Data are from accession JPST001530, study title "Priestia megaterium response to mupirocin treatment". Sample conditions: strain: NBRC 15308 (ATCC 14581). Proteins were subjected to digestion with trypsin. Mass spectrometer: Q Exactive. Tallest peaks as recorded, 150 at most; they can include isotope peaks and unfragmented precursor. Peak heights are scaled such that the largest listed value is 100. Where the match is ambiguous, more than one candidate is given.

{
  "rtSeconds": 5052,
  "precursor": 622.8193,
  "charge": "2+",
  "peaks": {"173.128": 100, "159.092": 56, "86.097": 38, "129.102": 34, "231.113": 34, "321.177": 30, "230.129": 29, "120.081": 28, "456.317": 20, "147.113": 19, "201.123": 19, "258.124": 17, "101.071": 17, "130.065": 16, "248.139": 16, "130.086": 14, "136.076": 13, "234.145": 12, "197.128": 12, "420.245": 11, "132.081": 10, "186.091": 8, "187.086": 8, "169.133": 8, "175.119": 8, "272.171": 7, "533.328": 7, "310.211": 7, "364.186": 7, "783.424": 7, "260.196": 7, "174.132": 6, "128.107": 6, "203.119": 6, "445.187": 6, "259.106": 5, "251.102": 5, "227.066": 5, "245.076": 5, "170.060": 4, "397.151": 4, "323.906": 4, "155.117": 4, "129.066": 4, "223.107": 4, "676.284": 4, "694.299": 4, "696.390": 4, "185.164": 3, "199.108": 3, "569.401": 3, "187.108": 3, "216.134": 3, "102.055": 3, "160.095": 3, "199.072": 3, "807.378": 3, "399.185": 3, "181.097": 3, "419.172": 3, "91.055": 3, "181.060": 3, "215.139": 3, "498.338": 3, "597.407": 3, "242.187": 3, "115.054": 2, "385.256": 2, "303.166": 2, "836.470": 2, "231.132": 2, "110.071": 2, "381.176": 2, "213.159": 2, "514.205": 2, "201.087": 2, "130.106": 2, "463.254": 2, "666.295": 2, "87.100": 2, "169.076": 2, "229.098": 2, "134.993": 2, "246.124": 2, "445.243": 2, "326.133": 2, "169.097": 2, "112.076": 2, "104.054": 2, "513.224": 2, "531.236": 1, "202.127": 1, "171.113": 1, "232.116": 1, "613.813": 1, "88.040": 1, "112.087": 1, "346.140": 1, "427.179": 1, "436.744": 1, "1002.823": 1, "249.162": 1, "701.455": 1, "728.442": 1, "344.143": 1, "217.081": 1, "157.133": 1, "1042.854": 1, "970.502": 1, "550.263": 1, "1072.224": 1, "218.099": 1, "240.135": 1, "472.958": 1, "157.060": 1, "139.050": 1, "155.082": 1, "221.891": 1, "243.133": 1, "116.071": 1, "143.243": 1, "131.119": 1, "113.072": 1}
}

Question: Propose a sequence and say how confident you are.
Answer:
1. QFWSYLVSSK [firm, 99%]

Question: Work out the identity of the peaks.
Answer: y1 (147.113), y2 (234.145), y3 (321.177), y4 (420.245), y5 (533.328), y6 (696.390), y7 (783.424), y1-18 (129.102), y1-17 (130.086), y2-18 (216.134), y3-18 (303.166), b2-18 (258.124), b2-17 (259.106), b3-17 (445.187), b4-18 (531.236), b5-18 (694.299), b6-18 (807.378), a1 (101.071), a2 (248.139), parent-18^2 (613.813), SYL internal (364.186), SYLV internal (463.254), WSYL internal (550.263), imm(L/I) (86.097), imm(F) (120.081), imm(Y) (136.076), imm(W) (159.092), imm(L/I) iso1 (87.100), y1-18 iso1 (130.106), imm(W) iso1 (160.095)

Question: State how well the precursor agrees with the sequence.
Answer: The computed m/z is 622.8191; the error is therefore +0.3 ppm.

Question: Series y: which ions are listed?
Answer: y1, y2, y3, y4, y5, y6 and y7.